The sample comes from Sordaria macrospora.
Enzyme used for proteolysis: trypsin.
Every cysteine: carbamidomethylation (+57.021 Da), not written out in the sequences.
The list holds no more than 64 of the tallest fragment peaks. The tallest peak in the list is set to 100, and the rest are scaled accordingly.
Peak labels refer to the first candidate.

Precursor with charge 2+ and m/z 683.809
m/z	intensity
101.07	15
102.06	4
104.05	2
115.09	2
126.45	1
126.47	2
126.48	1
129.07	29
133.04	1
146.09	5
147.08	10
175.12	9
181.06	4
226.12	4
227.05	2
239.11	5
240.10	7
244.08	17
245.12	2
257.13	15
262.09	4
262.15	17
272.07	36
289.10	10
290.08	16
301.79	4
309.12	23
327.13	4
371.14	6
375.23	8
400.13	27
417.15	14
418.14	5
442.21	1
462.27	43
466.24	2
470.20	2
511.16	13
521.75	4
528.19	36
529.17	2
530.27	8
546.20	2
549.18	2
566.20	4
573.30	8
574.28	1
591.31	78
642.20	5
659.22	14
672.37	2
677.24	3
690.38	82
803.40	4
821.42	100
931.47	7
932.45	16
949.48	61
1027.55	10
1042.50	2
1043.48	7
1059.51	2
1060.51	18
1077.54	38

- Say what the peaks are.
  102.06 -> a1; 104.05 -> immonium M; 133.04 -> immonium C(cam); 175.12 -> y1; 245.12 -> y2-NH3; 257.13 -> int(QQ); 262.09 -> a2; 262.15 -> y2; 272.07 -> b2-H2O; 289.10 -> int(CQ); 290.08 -> b2; 375.23 -> y3; 400.13 -> b3-H2O; 417.15 -> int(CQQ); 418.14 -> b3; 462.27 -> y4; 466.24 -> y8-H2O^2; 528.19 -> b4-H2O; 529.17 -> b4-NH3; 530.27 -> y9-H2O^2; 546.20 -> b4; 573.30 -> y5-H2O; 574.28 -> y5-NH3; 591.31 -> y5; 659.22 -> b5-H2O; 672.37 -> y6-H2O; 677.24 -> b5; 690.38 -> y6; 803.40 -> y7-H2O; 821.42 -> y7; 931.47 -> y8-H2O; 932.45 -> y8-NH3; 949.48 -> y8; 1060.51 -> y9-NH3; 1077.54 -> y9

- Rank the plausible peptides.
  ECQQMVESLSR
Reliability: near certain

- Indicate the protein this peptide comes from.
  Vacuolar protein sorting-associated protein 1 (SMACR_04485, A0A8S8ZX08), residues 687 to 697.

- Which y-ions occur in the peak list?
  y1, y2, y3, y4, y5, y6, y7, y8 and y9.

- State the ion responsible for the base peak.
  m/z 821.42 is y7: the last 7 residues (MVESLSR), charge 1+.

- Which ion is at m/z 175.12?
  m/z 175.12: y1, the last residue (R), charge 1+.